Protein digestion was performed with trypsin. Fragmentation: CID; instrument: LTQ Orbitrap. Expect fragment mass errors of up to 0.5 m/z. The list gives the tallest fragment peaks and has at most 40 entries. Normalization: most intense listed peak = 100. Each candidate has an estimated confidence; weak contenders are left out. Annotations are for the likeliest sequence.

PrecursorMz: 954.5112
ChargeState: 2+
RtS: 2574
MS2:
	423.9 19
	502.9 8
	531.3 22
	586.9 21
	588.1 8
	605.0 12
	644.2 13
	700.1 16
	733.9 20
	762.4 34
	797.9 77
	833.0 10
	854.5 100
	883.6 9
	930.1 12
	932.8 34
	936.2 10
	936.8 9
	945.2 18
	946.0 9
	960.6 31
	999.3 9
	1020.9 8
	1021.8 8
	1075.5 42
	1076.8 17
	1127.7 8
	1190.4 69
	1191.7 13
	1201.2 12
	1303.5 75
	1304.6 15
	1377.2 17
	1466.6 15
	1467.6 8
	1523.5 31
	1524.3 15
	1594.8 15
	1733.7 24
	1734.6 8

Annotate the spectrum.
ion	m/z
y4	531.3
y5	644.2
y8	960.6
y9	1075.5
y10	1190.4
y11	1303.5
y12	1466.6
y12 2+	733.9
y13	1523.5
y13 2+	762.4
y14	1594.8
y14 2+	797.9
y15 2+	854.5
b6	605.0
b16	1733.7
b5-H2O	423.9
b7-H2O	700.1
y10-H2O 2+ or b6-H2O	586.9
p-H2O 2+	945.2
y11 isotope	1304.6
y12 isotope	1467.6
y13 isotope	1524.3
b16 isotope	1734.6

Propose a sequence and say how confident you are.
1. SILAGYLDDSTQILKDR, 99%

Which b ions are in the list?
b6 and b16.